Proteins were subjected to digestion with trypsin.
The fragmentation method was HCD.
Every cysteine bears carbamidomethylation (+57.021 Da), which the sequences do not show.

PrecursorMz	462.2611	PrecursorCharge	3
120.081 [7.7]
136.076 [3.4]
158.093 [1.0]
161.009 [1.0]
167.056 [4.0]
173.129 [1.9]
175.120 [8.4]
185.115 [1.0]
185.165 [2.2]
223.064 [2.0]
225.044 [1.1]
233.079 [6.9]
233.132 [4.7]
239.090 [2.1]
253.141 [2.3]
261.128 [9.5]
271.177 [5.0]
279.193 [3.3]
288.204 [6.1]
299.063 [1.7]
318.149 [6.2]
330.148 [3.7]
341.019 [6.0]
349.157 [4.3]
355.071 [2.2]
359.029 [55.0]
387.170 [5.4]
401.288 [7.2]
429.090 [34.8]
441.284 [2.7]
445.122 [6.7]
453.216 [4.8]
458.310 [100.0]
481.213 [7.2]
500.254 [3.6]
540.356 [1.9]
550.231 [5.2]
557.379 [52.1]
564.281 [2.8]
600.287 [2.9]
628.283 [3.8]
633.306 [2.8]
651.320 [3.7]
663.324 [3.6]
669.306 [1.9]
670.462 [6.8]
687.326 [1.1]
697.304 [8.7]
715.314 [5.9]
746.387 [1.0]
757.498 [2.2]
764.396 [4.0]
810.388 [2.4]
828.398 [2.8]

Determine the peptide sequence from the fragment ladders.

A neutral mass of 1383.761 Da follows from the precursor at m/z 462.2611 with charge 3+.

y series, read from the C-terminus, beginning at water plus a proton (19.018):
y1 175.120: +156.102 = R
y2 288.204: +113.084 = L/I
y3 401.288: +113.084 = L/I
y4 458.310: +57.022 = G
y5 557.379: +99.069 = V
y6 670.462: +113.083 = L/I
y7 757.498: +87.036 = S
The gap from the last y ion to the whole peptide (MH+) is 627.27, which corresponds to an unread stretch

b ladder, read from the N-terminal end, beginning with a proton (1.007):
b2 261.128: +260.121 = a gap consistent with L/I + M(+15.99), or P + Y
b3 318.149: +57.021 = G
b4 481.213: +163.064 = Y
b5 628.283: +147.070 = F
b6 715.314: +87.031 = S
b7 828.398: +113.084 = L/I

Sequence with mass gaps: [gap 260.121]GYFSLVGLLR. L = Leu or Ile.

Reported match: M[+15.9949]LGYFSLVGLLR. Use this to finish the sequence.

Gap 260.121 -> M[+15.9949]L (260.119)
The peptide's calculated mass is 1383.758 Da.

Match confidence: very high
Peak identities: 175.120 = y1 | 288.204 = y2 | 401.288 = y3 | 458.310 = y4 | 557.379 = y5 | 279.193 = y5(2+) | 670.462 = y6 | 757.498 = y7 | 261.128 = b2 | 318.149 = b3 | 481.213 = b4 | 628.283 = b5 | 715.314 = b6 | 828.398 = b7 | 158.093 = y1-17 | 271.177 = y2-17 | 441.284 = y4-17 | 540.356 = y5-17 | 564.281 = b5-64 | 651.320 = b6-64 | 697.304 = b6-18 | 764.396 = b7-64 | 810.388 = b7-18 | 233.132 = a2 | 453.216 = a4 | 600.287 = a5 | 120.081 = imm(F) | 136.076 = imm(Y)